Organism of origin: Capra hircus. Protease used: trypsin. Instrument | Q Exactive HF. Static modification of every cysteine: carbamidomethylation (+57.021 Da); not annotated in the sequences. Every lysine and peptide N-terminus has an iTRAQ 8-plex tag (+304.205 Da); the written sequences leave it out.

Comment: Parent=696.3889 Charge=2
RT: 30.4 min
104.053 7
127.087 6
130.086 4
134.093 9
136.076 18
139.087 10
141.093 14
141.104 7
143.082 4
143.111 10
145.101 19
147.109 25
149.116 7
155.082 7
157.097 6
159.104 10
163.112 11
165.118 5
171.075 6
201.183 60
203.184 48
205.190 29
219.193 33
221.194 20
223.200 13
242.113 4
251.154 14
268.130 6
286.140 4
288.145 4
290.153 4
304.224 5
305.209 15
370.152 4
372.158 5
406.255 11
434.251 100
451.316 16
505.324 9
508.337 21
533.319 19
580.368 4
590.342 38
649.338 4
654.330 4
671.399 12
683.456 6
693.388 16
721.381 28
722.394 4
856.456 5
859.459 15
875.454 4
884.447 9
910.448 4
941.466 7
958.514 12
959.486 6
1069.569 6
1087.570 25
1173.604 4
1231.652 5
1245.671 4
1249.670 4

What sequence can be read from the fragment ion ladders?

With m/z 696.3889 and charge 2+, the precursor has a neutral mass of 1390.763 Da.

y series (read from the C-terminus; start 19.018, water plus a proton):
y1 451.316: +432.298 = K(+304.21)
y2 508.337: +57.021 = G
y3 671.399: +163.062 = Y
y5 859.459: +188.060 = a gap, perhaps G + M, or S + T
Interval from the last y ion to the full peptide (MH+): 532.31 = a gap, perhaps D + L/I, or E + V, or M + P, after taking off the terminal +304.21

b ions read from the N-terminal end; the starting point is a proton (1.007):
b1 434.251: +433.244 = E with the terminal +304.21
b2 533.319: +99.068 = V
b3 590.342: +57.023 = G
b4 721.381: +131.039 = M
b5 884.447: +163.066 = Y
b6 941.466: +57.019 = G
Gap between the last b ion and the whole peptide (MH+, less water): 432.29 = K(+304.21)

The peptide matched here is EVGMYGK; its mass is calculated as 1390.774 Da.

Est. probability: 99%
Marked peaks:
104.053 imm(M)
136.076 imm(Y)
305.209 cleaved tag
406.255 a1
434.251 b1
451.316 y1
505.324 a2
508.337 y2
533.319 b2
590.342 b3
671.399 y3
693.388 a4
721.381 b4
859.459 y5
884.447 b5
941.466 b6